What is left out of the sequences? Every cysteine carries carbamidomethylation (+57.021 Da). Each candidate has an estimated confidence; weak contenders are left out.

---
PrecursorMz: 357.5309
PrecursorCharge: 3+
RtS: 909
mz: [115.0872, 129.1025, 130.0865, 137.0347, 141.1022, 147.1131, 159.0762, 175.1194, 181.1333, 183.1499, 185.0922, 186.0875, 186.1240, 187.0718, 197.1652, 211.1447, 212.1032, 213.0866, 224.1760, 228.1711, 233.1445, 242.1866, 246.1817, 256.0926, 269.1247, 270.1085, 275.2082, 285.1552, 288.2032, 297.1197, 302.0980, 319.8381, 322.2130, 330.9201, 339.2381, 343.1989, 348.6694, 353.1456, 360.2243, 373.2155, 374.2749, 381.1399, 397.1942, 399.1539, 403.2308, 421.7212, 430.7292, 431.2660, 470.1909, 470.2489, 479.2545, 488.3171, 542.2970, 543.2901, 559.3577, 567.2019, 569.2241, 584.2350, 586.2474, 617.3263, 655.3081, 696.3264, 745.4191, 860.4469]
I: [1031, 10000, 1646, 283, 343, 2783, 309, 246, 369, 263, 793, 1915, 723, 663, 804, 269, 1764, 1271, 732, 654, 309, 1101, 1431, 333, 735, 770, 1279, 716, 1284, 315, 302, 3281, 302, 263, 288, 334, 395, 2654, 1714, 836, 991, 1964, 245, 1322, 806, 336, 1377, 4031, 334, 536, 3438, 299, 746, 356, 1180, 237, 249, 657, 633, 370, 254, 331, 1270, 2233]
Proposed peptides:
1) IPN[Deamidated]GEANVKK (0.90)
Modified residues: deamidation on N3
Chemical formula: C46H79N13O16
Calculated monoisotopic mass: 1069.5768 Da
Matched intensity: 52%
Bonds covered: 8 of 9
Protein match: Serine/threonine-protein kinase STK11 (STK11, Q15831)
Protein's organism: Homo sapiens
Residues whose order the peaks leave open: G4-E5
Marked peaks: y1-H2O 129.1025 | y1-NH3 130.0865 | y1 147.1131 | a2 183.1499 | b2 211.1447 | internal PN[Deamidated]G 270.1085 | y2 275.2082 | internal ANV 285.1552 | internal N[Deamidated]GE 302.0980 | y9 3+ 319.8381 | y7 2+ 373.2155 | y3 374.2749 | internal PN[Deamidated]GE 399.1539 | y8-H2O 2+ 421.7212 | y8 2+ 430.7292 | internal PN[Deamidated]GEA 470.1909 | y9-H2O 2+ 470.2489 | y9 2+ 479.2545 | y4 488.3171 | y5 559.3577 | internal PN[Deamidated]GEAN 584.2350 | y7 745.4191 | y8 860.4469

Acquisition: Biological source: Homo sapiens. Proteins were proteolysed with trypsin. Fragmentation method: HCD.